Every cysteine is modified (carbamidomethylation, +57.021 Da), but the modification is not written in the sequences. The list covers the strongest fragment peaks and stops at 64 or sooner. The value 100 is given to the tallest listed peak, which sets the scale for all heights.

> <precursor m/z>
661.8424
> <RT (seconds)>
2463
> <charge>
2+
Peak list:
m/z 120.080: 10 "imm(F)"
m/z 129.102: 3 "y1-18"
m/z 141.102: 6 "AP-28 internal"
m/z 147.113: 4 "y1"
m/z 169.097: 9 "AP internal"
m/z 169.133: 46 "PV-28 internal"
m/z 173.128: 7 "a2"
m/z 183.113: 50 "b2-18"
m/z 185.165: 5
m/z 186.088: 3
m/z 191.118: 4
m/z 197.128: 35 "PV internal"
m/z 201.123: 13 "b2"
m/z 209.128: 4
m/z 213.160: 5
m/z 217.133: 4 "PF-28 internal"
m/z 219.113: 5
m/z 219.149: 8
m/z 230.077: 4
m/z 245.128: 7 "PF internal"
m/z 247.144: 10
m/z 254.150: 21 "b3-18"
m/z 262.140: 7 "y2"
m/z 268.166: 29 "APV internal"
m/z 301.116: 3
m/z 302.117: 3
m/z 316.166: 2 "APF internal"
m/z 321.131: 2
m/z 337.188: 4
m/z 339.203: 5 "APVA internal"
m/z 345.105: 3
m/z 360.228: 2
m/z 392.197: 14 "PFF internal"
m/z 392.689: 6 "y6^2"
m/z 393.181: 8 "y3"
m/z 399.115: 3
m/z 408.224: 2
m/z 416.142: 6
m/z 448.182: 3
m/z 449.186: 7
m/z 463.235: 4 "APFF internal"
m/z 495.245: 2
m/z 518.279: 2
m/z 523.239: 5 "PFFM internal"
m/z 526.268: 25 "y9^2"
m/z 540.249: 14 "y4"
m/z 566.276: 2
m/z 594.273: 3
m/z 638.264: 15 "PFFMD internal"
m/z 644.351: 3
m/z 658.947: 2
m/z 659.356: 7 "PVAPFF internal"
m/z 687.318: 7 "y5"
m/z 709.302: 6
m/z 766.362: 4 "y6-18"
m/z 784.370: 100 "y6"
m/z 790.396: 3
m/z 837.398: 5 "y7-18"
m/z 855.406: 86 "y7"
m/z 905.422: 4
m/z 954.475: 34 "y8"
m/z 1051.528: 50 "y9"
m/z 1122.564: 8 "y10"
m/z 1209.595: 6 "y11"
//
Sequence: LSAPVAPFFMDK [0.99]
Modifications: none
Calculated mass: 1321.6740 Da
Error: -2.9 ppm
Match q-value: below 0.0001
Source protein: Isoleucine--tRNA ligase (ileS, A5FM29)
Protein positions: 845-856
Species: Flavobacterium johnsoniae
Neutral mass: 1321.670 Da
Stretches of unproven order: none

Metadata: The origin of the sample is Flavobacterium johnsoniae UW101. Sample conditions: strain: UW101; extract: SDS-PAGE gel bands, trypsin digest. The digest was prepared with trypsin. The peptides were measured on Orbitrap Fusion Lumos.